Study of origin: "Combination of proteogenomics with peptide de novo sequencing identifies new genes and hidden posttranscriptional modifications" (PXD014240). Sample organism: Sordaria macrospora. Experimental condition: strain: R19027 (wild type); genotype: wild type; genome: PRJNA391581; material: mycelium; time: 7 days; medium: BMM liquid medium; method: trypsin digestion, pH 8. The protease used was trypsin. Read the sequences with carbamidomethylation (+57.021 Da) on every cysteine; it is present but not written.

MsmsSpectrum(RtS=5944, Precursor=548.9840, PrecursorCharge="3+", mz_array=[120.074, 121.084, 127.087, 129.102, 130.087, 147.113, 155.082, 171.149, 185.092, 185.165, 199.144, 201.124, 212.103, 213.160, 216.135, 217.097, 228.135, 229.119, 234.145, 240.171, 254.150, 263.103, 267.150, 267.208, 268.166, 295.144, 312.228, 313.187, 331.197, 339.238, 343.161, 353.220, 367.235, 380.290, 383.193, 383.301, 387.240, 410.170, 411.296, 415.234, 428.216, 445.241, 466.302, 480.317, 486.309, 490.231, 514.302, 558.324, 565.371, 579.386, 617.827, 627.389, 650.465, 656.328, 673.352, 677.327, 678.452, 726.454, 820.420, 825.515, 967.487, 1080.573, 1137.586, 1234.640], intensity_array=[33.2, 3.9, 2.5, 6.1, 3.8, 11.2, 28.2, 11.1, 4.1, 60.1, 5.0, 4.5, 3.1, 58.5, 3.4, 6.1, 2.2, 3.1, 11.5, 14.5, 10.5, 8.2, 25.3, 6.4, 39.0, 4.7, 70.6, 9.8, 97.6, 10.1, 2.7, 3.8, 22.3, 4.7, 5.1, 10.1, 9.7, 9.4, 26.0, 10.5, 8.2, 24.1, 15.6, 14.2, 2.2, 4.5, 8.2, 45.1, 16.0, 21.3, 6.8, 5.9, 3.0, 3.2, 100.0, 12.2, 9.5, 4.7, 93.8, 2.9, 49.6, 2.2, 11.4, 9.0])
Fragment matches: 127.087 [internal-PG-CO] | 129.102 [y1-H2O] | 130.087 [y1-NH3] | 147.113 [y1] | 155.082 [internal-PG] | 171.149 [internal-VV-CO] | 185.092 [internal-PS] | 185.165 [a2] | 199.144 [internal-VV] | 201.124 [internal-DL-CO] | 212.103 [internal-NP] | 213.160 [b2] | 216.135 [y2-H2O] | 228.135 [internal-LN] | 229.119 [internal-DL] | 234.145 [y2] | 254.150 [internal-VPG] | 263.103 [internal-FD] | 267.150 [internal-FF-CO] | 268.166 [internal-PGI] | 295.144 [internal-FF] | 312.228 [b3] | 313.187 [y3-H2O] | 331.197 [y3] | 343.161 [internal-DLN] | 353.220 [internal-VVPG] | 367.235 [internal-VPGI] | 383.301 [a4] | 410.170 [internal-FFD] | 411.296 [b4] | 415.234 [internal-PGIF] | 428.216 [y4-NH3] | 445.241 [y4] | 490.231 [internal-FDLN] | 558.324 [y5] | 565.371 [b6] | 617.827 [y11 2+] | 656.328 [y6-NH3] | 673.352 [y6] | 677.327 [internal-PGIFFD] | 678.452 [b7] | 820.420 [y7] | 825.515 [b8] | 967.487 [y8] | 1080.573 [y9] | 1137.586 [y10] | 1234.640 [y11]
Leading candidate: VIVVPGIFFDLNPSK, near certain
Modifications: none; Chemical formula: C80H125N17O20; Theoretical neutral mass: 1643.9287 Da; Intensity explained: 85%; Species: Sordaria macrospora; Measured neutral mass: 1643.930 Da